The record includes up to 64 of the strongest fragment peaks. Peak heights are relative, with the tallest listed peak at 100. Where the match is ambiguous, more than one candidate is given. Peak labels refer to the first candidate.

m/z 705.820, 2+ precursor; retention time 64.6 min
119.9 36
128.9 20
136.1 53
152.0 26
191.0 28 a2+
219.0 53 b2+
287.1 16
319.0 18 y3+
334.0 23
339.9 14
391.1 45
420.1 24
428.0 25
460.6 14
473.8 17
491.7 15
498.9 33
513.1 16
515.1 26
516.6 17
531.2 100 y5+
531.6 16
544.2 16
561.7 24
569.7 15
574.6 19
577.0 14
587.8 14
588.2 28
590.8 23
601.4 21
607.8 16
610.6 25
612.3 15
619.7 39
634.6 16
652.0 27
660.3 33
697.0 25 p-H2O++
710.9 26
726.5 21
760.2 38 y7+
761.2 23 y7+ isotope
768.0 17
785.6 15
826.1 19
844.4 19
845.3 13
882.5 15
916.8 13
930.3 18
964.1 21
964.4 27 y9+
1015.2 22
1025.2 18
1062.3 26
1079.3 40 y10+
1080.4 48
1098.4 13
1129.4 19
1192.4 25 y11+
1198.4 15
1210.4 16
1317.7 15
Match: FALDGM[Oxidation]TQPDGSR [99%]
Formula: C58H91N17O22S
Matched intensity: 24%
Protein match: Imidazole glycerol phosphate synthase subunit HisH (hisH, A0AAE6DHJ5)
Location: 116-128
Precursor neutral mass: 1409.625 Da
Residues the ladder does not order: F1-A2, G5-M6, T7-Q8, P9-D10, G11-R13

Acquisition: The biological source of the sample is Cupriavidus necator H16. Cupriavidus necator was grown in bioreactors on different H2:CO2 gas ratios (1:1, 3:1, 8:1) to study single cell protein and PHB production. Cell pellets were sampled on days 0, 1 and 7 for label-free proteomics to compare protein expression across gas ratios and time. Conditions of this sample: strain: H16 (ATCC 17699); material: cell pellet; medium: defined minimal medium DSM 55 modified. Digestion was done with trypsin. What were the spectra measured on? Orbitrap Fusion Lumos. Expect fragment mass errors of up to 0.5 m/z.